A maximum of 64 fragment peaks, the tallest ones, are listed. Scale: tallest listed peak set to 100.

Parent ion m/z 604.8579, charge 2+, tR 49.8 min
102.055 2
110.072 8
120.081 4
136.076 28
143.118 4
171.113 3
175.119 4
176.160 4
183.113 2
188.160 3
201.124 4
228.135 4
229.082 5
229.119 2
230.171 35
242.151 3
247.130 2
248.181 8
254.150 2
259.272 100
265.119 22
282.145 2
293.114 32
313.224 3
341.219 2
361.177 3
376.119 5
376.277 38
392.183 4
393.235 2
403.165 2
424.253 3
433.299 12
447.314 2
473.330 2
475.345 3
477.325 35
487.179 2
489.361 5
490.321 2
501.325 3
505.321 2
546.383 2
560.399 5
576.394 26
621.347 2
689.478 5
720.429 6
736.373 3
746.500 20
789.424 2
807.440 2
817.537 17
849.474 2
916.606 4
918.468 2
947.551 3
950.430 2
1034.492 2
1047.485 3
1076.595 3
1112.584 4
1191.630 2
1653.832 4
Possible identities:
* YEVAGLVTK[+229.1629] (secure)
PTMs: a TMT 6/10/11-plex tag on K9
Chemical formula: C53[13C]4H94N11[15N]O16
Theoretical neutral mass: 1207.7015 Da
Intensity explained: 55%
Cleavages seen: 7 of 8
Source protein: Succinate dehydrogenase flavoprotein subunit (sdhA, P08065)
Residues: 146-154
Measured neutral mass: 1207.701 Da
Order not fixed by the main ion series: Y1-E2
Peak assignments:
102.055 2 Imm-E
110.072 8 ?
120.081 4 ?
136.076 28 Imm-Y
143.118 4 int(VA-CO)
171.113 3 int(VA)
175.119 4 ?
176.160 4 ?
183.113 2 int(VT-H2O)
188.160 3 ?
201.124 4 int(VT)
228.135 4 int(VAG)
229.082 5 ?
229.119 2 int(EV)
230.171 35 tag ion
242.151 3 int(AGL)
247.130 2 ?
248.181 8 ?
254.150 2 ?
259.272 100 ?
265.119 22 a2
282.145 2 ?
293.114 32 b2
313.224 3 ?
341.219 2 int(VAGL)
361.177 3 ?
376.119 5 ?
376.277 38 y1
392.183 4 b3
393.235 2 ?
403.165 2 ?
424.253 3 ?
433.299 12 ?
447.314 2 ?
473.330 2 ?
475.345 3 ?
477.325 35 y2
487.179 2 ?
489.361 5 ?
490.321 2 ?
501.325 3 ?
505.321 2 ?
546.383 2 ?
560.399 5 ?
576.394 26 y3
621.347 2 ?
689.478 5 y4
720.429 6 ?
736.373 3 ?
746.500 20 y5
789.424 2 ?
807.440 2 ?
817.537 17 y6
849.474 2 ?
916.606 4 y7
918.468 2 ?
947.551 3 ?
950.430 2 ?
1034.492 2 ?
1047.485 3 ?
1076.595 3 ?
1112.584 4 ?
1191.630 2 ?
1653.832 4 ?

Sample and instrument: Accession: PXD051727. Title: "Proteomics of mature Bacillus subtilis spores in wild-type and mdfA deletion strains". The sample was taken from Bacillus subtilis PY79. The sample: strain: PY79; material: mature spores; extract: high pH reversed-phase peptide fraction; fraction: 2. Digestion protease: trypsin. Recorded on Orbitrap Fusion.